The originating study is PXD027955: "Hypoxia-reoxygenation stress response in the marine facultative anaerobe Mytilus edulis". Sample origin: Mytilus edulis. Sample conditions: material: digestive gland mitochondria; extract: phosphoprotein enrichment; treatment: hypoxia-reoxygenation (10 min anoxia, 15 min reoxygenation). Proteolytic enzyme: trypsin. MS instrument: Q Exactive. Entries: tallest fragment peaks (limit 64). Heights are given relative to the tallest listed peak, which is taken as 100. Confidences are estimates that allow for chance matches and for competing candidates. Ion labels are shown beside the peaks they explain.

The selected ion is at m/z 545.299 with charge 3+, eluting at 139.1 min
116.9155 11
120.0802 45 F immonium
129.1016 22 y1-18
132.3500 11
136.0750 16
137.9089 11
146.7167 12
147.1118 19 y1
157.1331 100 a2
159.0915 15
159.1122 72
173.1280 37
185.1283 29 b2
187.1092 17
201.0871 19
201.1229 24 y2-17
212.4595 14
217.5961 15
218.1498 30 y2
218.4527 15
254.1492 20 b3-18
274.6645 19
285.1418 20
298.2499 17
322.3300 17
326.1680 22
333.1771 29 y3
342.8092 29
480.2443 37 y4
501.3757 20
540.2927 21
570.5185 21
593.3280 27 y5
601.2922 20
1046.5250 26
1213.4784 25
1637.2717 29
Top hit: ALSVAELTQQIFDAK (strong)
Modifications: none | Explained intensity: 41% | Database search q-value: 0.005